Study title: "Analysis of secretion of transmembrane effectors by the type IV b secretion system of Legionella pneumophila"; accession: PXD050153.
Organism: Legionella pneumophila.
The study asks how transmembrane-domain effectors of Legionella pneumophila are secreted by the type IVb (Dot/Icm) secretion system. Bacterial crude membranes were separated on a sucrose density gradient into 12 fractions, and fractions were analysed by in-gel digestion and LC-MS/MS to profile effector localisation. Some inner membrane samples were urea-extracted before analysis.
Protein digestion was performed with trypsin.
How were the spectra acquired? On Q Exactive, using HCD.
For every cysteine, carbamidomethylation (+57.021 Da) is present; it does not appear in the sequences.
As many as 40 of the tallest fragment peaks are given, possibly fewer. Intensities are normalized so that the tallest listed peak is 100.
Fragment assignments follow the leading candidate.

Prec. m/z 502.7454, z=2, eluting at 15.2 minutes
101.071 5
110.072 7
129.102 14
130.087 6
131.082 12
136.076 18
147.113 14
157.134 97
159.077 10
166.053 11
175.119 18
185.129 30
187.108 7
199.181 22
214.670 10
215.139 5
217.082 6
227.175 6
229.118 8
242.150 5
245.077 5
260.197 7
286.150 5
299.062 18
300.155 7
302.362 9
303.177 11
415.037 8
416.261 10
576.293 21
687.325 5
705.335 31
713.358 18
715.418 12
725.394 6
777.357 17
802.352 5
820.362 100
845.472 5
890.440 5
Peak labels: [(101.071, "Imm-Q"), (157.134, "a2"), (175.119, "y1"), (185.129, "b2"), (217.082, "internal DE-28"), (229.118, "internal LD"), (242.150, "internal IQ"), (245.077, "internal DE"), (286.150, "y2-17"), (300.155, "b3"), (303.177, "y2"), (416.261, "y3"), (576.293, "y4"), (687.325, "y5-18"), (705.335, "y5"), (802.352, "y6-18"), (820.362, "y6")]
Plausible peptides:
1) ALDECIQR, near certain
Formula: C40H69N13O15S
Calculated monoisotopic mass: 1003.4757 Da
Error: +0.6 ppm
Intensity explained: 60%
Observed mass: 1003.476 Da
Residues the ladder does not order: A1-L2